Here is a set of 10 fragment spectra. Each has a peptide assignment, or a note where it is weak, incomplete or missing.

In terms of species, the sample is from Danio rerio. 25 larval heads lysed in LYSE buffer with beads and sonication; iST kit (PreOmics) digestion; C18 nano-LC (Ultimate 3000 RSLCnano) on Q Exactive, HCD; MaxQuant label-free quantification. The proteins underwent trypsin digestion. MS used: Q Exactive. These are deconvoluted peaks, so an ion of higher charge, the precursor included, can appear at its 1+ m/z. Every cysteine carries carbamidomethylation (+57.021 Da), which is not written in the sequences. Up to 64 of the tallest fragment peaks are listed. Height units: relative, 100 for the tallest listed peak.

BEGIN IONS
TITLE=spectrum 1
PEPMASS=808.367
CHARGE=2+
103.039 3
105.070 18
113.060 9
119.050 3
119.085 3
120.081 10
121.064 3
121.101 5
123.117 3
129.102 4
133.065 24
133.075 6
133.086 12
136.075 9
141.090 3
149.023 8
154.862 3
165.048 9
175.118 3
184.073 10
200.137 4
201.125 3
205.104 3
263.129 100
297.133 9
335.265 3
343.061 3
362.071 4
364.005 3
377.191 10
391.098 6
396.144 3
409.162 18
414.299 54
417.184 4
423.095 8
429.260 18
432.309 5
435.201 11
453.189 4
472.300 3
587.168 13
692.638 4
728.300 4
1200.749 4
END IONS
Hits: no peptide assigned

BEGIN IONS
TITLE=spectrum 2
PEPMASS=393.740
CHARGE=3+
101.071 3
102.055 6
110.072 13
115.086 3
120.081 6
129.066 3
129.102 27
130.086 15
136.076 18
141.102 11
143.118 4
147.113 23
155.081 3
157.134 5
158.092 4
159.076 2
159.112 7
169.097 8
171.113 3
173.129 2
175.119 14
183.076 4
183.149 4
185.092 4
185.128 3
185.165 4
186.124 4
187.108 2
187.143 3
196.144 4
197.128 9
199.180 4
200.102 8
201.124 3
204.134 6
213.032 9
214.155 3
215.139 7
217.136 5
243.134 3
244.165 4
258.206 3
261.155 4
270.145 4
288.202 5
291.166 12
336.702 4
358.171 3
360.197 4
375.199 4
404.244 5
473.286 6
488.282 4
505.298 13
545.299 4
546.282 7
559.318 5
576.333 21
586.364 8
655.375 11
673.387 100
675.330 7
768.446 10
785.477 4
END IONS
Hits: no reliable match

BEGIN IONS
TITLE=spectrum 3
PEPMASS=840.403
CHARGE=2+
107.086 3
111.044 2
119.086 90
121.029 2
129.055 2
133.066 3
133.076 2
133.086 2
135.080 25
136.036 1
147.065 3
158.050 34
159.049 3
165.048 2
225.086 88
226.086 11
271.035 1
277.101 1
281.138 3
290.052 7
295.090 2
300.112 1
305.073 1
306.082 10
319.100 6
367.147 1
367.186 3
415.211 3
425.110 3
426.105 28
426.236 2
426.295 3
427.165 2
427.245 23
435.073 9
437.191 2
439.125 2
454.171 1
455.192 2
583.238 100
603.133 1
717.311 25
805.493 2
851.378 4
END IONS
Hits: no confident match

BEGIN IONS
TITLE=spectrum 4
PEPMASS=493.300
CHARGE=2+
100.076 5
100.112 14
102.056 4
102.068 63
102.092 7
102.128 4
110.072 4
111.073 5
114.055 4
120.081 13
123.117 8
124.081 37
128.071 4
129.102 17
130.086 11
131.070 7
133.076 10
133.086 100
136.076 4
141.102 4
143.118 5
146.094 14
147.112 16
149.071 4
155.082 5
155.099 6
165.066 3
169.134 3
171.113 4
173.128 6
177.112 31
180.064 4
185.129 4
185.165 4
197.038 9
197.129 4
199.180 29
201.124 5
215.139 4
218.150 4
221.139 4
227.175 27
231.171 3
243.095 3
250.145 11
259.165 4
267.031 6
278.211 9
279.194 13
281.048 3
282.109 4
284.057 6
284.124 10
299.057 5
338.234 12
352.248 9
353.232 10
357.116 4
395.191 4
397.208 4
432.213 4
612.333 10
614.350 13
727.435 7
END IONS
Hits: no reliable match

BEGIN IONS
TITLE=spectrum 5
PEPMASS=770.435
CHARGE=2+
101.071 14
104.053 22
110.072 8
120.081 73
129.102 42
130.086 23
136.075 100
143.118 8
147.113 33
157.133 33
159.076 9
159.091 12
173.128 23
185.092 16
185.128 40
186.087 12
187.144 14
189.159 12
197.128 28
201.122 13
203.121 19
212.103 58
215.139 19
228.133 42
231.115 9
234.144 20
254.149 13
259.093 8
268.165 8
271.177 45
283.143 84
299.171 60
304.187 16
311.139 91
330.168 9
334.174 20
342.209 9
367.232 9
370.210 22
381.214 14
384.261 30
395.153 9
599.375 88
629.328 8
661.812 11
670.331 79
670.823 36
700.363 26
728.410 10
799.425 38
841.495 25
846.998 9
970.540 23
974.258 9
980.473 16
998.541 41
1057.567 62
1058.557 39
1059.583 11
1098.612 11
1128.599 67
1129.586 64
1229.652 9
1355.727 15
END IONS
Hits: unassigned

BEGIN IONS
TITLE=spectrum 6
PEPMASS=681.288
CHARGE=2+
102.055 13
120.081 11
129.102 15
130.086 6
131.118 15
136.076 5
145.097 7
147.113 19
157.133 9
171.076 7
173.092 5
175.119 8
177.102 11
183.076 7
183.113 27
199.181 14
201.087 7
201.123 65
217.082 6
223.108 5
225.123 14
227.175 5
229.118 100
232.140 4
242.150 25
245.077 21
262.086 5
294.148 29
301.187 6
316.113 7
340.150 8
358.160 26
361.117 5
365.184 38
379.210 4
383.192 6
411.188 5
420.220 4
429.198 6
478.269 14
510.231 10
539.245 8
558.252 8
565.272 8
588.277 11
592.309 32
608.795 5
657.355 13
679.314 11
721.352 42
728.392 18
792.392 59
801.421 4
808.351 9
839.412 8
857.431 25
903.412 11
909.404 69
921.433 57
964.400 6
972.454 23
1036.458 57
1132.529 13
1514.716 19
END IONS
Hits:
1. (ac)-VSGYTCSSSPM(ox)K: 30%
Assigned peaks: 229.118 b2, 201.123 a2, 294.148 y2, 147.113 y1, 129.102 y1-H2O, 565.272 y5, 130.086 y1-NH3, 136.076 imm Y

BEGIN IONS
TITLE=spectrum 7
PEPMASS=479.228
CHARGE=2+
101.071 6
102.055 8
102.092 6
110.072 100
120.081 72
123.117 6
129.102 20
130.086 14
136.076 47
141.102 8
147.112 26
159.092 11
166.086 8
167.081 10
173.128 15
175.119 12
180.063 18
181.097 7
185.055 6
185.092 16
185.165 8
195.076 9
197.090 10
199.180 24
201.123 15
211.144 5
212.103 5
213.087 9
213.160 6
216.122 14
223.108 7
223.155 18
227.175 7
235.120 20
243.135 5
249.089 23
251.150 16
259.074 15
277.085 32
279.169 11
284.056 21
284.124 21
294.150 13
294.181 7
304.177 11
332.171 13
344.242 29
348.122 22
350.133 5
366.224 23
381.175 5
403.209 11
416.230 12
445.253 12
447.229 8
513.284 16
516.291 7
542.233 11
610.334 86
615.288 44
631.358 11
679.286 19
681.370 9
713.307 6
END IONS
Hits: unassigned

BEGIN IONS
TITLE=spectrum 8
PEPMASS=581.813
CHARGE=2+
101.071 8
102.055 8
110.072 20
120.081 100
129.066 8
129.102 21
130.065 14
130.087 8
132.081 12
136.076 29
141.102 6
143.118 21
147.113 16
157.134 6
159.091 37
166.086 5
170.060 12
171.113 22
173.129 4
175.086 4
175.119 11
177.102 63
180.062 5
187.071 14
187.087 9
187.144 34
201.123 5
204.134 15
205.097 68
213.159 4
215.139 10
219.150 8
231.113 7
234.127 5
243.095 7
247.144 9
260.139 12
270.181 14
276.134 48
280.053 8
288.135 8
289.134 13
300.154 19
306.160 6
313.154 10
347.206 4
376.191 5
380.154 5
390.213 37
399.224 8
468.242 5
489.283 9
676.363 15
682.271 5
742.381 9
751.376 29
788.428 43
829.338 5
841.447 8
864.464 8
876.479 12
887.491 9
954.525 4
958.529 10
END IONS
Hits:
1. GFAVGELVWGK: 80%
Assigned peaks: 120.081 imm F, 205.097 b2, 177.102 a2, 276.134 b3, 788.428 y7, 390.213 y3, 159.091 imm W, 171.113 internal AV, 143.118 internal AV-CO, 129.102 y1-H2O, 300.154 internal GEL, 147.113 y1, 204.134 y2, 187.071 internal GE, 958.529 y9, 887.491 y8, 489.283 y4, 187.087 b2-H2O, 102.055 imm E, 399.224 internal VGEL, 130.087 y1-NH3, 213.159 internal LV

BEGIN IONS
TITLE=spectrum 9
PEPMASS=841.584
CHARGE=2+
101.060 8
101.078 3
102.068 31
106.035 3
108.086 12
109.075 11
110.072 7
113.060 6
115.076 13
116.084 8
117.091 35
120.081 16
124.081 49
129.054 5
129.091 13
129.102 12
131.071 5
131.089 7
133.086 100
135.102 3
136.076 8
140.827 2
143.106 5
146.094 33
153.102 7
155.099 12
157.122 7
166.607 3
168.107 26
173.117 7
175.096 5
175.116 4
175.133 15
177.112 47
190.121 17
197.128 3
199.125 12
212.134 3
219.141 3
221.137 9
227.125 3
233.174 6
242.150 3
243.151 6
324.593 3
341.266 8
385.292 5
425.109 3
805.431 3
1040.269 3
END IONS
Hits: unidentified

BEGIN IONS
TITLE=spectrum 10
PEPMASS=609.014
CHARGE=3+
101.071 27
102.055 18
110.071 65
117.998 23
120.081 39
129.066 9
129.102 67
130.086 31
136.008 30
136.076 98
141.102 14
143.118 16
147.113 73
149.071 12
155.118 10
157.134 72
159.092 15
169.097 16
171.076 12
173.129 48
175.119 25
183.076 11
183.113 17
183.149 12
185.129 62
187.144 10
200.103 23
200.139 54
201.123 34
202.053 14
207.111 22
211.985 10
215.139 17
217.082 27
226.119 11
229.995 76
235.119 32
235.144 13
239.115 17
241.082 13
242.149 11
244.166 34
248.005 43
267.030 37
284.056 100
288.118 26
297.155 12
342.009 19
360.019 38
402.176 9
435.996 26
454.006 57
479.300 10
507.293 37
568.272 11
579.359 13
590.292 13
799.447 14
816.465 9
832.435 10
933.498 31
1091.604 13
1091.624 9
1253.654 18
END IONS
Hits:
1. NLPPAGALPASGISPHVVK: 65%
Assigned peaks: 147.113 y1, 129.102 y1-H2O, 110.071 imm H, 200.139 a2, 173.129 y3++, 130.086 y1-NH3, 799.447 y17++, 579.359 y5, 1091.624 y11